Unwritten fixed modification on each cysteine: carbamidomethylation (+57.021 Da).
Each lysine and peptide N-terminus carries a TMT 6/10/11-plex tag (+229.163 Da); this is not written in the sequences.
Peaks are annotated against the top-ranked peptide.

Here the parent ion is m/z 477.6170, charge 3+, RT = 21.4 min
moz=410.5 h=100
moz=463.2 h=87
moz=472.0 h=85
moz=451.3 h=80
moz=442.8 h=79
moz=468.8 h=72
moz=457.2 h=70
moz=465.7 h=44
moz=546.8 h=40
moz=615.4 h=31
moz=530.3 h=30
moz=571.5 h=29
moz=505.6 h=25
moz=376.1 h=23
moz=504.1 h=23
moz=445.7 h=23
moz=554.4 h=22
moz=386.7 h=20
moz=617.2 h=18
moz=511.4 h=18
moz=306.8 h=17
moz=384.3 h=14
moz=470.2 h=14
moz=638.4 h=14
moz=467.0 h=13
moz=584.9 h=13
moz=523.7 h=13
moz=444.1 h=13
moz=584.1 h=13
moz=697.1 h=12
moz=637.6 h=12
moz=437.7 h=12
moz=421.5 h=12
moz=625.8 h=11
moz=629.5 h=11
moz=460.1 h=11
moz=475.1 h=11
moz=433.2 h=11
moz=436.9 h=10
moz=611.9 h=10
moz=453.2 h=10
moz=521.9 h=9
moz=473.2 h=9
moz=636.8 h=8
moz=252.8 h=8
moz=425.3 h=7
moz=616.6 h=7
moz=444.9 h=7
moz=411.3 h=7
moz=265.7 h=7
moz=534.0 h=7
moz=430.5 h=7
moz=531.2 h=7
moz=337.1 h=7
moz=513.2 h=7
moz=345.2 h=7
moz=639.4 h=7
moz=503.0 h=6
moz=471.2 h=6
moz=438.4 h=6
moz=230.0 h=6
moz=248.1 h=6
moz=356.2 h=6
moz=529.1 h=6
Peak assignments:
mz,ion
451.3,y6++ or b6++
530.3,y3 or b3
376.1,y1
386.7,b5++
433.2,y2
Plausible peptides:
1. RSGLEEPGK | 90%
PTMs: only the fixed ones | Chemical formula: C56[13C]8H109N15[15N]2O19 | Calculated monoisotopic mass: 1429.8295 Da | Precursor mass error: -0.2 ppm | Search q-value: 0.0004 | Protein match: Liprin-alpha-3 (Ppfia3, P60469) | Measured neutral mass: 1429.829 Da | Residues whose order the peaks leave open: R1-E5, E6-P7

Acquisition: The sample analysed here came from Mus musculus. Protease used: trypsin. The method of fragmentation was CID. Fragment masses are of low resolution, good to about 0.5 m/z.